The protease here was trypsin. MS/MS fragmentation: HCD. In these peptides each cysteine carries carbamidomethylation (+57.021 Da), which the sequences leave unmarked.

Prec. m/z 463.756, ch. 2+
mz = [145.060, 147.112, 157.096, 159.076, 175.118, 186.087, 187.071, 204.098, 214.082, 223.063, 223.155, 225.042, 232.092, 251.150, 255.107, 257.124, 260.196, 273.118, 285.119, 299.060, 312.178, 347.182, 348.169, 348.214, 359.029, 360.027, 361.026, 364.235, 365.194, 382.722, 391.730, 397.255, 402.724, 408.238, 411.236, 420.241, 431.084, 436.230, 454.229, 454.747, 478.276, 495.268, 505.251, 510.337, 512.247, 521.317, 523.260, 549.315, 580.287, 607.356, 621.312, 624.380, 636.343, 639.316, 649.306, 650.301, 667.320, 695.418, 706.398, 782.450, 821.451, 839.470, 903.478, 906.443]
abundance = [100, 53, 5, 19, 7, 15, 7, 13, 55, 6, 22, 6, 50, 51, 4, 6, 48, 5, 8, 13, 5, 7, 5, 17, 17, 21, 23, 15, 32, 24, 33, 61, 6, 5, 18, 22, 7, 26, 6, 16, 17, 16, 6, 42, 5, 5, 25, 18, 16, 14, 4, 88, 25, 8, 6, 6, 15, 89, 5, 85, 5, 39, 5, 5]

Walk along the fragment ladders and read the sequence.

The uncharged mass of the precursor at m/z 463.756 (2+) is 925.497 Da.

Start at 19.018 (water plus a proton) and follow the y series from the C-terminus:
y1 147.112: +128.094 = K
y2 260.196: +113.084 = L/I
y3 397.255: +137.059 = H
y4 510.337: +113.082 = L/I
y5 624.380: +114.043 = N
y6 695.418: +71.038 = A
y7 782.450: +87.032 = S
y8 839.470: +57.020 = G
Spacing between the final y ion and MH+: 87.03 = S

b ladder, starting at 1.007 for a proton, read from the N-terminus:
b2 145.060: +144.053 = a gap (could be G + S, in either order)
b3 232.092: +87.032 = S
b ion 667.320: +435.228 = a stretch of undetermined residues
Taking water and the last b ion from MH+ leaves 241.17 = a gap (could be K + L/I, in either order)

Assigned peptide SGSANLHIK, theoretical mass 925.498 Da. Note that the steps do not separate L from I.

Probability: 0.99
Peak identities:
* 145.060 = b2
* 147.112 = y1
* 159.076 = int. SA
* 186.087 = int. AN
* 204.098 = a3
* 214.082 = b3-H2O
* 223.155 = int. LH-CO
* 232.092 = b3
* 251.150 = int. LH
* 255.107 = int. SAN-H2O
* 260.196 = y2
* 273.118 = int. SAN
* 285.119 = b4-H2O
* 348.214 = y6²⁺
* 364.235 = int. LHI
* 365.194 = int. NLH
* 382.722 = y7-H2O²⁺
* 391.730 = y7²⁺
* 397.255 = y3
* 411.236 = y8-H2O²⁺
* 420.241 = y8²⁺
* 436.230 = int. ANLH
* 454.747 = parent-H2O²⁺
* 478.276 = int. NLHI
* 510.337 = y4
* 512.247 = b6-H2O
* 607.356 = y5-NH3
* 624.380 = y5
* 639.316 = a7
* 649.306 = b7-H2O
* 667.320 = b7
* 695.418 = y6
* 782.450 = y7
* 839.470 = y8